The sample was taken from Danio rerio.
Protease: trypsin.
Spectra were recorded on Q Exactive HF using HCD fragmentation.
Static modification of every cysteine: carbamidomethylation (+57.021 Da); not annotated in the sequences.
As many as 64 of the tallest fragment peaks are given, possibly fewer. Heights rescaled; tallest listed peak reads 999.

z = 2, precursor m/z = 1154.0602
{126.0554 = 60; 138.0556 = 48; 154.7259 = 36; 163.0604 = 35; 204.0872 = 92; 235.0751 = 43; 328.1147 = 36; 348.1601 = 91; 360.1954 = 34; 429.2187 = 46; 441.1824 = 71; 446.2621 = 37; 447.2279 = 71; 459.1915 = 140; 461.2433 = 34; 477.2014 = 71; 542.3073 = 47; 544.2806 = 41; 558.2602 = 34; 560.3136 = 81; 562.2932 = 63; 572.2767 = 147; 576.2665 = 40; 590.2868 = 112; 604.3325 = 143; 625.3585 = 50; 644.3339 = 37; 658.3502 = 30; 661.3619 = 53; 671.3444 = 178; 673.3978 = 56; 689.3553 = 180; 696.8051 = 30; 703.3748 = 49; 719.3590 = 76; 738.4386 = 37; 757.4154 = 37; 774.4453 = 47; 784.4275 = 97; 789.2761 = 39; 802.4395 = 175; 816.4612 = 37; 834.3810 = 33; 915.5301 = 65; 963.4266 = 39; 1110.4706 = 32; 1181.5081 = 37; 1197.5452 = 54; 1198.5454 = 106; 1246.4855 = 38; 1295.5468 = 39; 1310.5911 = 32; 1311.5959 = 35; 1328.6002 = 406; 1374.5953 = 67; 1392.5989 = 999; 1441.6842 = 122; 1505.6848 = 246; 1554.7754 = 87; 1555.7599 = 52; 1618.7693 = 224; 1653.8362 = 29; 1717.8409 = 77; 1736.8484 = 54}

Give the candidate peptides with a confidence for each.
{"ELSM(+15.99)LVLLPNAM(+15.99)EDDGTGLEK": "almost certain"}

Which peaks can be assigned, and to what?
446.2621 = y4, 604.3325 = y6, 719.3590 = y7, 834.3810 = y8, 963.4266 = y9, 1110.4706 = y10, 1181.5081 = y11, 1295.5468 = y12, 1392.5989 = y13, 696.8051 = y13 2+, 1505.6848 = y14, 1618.7693 = y15, 1717.8409 = y16, 477.2014 = b4, 590.2868 = b5, 689.3553 = b6, 802.4395 = b7, 915.5301 = b8, 1328.6002 = y13-CH4SO, 1374.5953 = y13-H2O, 1441.6842 = y14-CH4SO, 1554.7754 = y15-CH4SO, 1653.8362 = y16-CH4SO, 459.1915 = b4-H2O, 572.2767 = b5-H2O, 625.3585 = b6-CH4SO, 671.3444 = b6-H2O, 738.4386 = b7-CH4SO, 784.4275 = b7-H2O, 562.2932 = a5, 661.3619 = a6, 774.4453 = a7, 235.0751 = int SM(+15.99), 348.1601 = int LSM(+15.99), 360.1954 = int M(+15.99)LV, 447.2279 = int SM(+15.99)LV, 461.2433 = int LSM(+15.99)L

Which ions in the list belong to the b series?
b4, b5, b6, b7 and b8.

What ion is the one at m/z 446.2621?
It is y4 at m/z 446.2621: the last 4 residues (GLEK), charge 1+.

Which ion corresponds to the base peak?
The signal at m/z 1392.5989 is annotated y13: the last 13 residues (PNAMEDDGTGLEK), charge 1+.

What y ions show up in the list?
y4, y6, y7, y8, y9, y10, y11, y12, y13, y14, y15 and y16.